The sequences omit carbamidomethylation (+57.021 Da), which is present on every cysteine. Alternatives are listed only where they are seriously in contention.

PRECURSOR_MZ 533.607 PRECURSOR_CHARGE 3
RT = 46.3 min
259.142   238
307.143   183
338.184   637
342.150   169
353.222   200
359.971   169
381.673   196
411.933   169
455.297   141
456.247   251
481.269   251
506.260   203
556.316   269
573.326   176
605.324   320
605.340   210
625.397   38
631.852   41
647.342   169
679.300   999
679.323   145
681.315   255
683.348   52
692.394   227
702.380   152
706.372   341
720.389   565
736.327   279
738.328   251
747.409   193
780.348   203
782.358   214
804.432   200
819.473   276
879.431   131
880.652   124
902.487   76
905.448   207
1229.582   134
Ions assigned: {"679.300": "y5+", "338.184": "y2+", "720.389": "b6+", "819.473": "b7+", "506.260": "internal KETF", "780.348": "y6+", "381.673": "y6-H2O++", "573.326": "b5+", "702.380": "b6-H2O+", "879.431": "y7+", "902.487": "b8-H2O+"}
Proposed peptides:
- TIKETFVTPEDYR (0.90)
Mods: none
Calculated monoisotopic mass: 1597.7988 Da
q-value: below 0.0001
Residues the ladder does not order: T1-T5, P9-D11, Y12-R13

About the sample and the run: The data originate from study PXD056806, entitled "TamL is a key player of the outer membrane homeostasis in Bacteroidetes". The sample analysed here came from Flavobacterium johnsoniae. Conditions of this sample: medium: CYE medium. Proteolysis: trypsin. MS/MS acquired on timsTOF Pro.